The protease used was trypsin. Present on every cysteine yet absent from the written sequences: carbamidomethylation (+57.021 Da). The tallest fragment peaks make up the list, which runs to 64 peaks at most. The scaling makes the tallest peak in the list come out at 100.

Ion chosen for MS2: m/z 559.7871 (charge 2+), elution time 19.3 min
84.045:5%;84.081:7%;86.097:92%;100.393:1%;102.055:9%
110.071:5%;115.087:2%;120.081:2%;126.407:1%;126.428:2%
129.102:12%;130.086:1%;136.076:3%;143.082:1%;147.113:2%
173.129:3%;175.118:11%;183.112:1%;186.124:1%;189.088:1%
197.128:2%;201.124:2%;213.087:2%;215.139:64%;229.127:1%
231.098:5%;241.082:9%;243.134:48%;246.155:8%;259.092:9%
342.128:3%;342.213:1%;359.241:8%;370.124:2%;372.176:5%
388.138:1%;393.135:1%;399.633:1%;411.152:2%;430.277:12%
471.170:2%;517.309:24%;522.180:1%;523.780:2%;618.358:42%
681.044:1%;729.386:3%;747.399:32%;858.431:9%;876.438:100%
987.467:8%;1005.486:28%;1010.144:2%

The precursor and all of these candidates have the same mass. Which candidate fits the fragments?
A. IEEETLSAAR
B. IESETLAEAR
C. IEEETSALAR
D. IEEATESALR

Option: C; peptide: IEEETSALAR. b and y ion matches: 9 for A, 5 for B, 11 for C and 7 for D.

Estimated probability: 0.99
Peak identities: 84.045 [imm(E-H2O)], 86.097 [imm(L/I)], 102.055 [imm(E)], 175.118 [y1], 189.088 [TS internal], 213.087 [ET-H2O internal], 215.139 [a2], 229.127 [y2-NH3], 231.098 [ET internal], 241.082 [EE-H2O internal], 243.134 [b2], 246.155 [y2], 259.092 [EE internal], 342.213 [y3-NH3], 359.241 [y3], 372.176 [b3], 430.277 [y4], 517.309 [y5], 618.358 [y6], 729.386 [y7-H2O], 747.399 [y7], 858.431 [y8-H2O], 876.438 [y8], 987.467 [y9-H2O], 1005.486 [y9]